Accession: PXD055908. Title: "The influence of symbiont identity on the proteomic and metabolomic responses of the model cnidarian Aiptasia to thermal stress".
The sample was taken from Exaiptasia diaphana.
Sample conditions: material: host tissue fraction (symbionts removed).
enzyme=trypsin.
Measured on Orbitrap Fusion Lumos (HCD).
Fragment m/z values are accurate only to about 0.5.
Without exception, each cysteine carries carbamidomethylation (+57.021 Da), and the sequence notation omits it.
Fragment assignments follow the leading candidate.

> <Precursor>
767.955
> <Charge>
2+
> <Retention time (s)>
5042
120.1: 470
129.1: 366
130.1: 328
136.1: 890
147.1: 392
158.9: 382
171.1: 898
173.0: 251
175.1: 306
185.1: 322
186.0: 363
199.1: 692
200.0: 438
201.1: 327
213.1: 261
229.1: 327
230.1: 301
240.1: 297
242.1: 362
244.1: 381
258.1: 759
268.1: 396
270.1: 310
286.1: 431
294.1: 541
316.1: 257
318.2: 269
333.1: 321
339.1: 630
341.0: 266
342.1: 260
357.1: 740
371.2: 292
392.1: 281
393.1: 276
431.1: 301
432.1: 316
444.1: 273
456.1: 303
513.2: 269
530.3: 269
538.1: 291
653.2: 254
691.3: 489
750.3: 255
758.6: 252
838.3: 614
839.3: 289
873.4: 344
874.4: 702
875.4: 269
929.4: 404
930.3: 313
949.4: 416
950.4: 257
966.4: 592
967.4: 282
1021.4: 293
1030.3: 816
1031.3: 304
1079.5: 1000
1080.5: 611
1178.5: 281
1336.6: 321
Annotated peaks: y1 = 147.1, y2 = 294.1, y3 = 393.1, y6 = 691.3, y7 = 838.3, y8 = 966.4, y9 = 1079.5, y10 = 1178.5, y12 = 1336.6, b2 = 199.1, b3 = 286.1, b4 = 357.1, b5 = 456.1, y1-H2O = 129.1, b3-H2O = 268.1, b4-H2O = 339.1, a2 = 171.1, a3 = 258.1, F immonium = 120.1, y7 iso1 = 839.3, y8 iso1 = 967.4, y9 iso1 = 1080.5
Candidates, best first: {"VVSAVLQFGQLVFK": "99%"}
PTMs: none
Formula: C74H119N17O18
Bonds covered: 10 of 13
Protein: Uncharacterized protein (A0A913XA20)
Protein positions: 353-366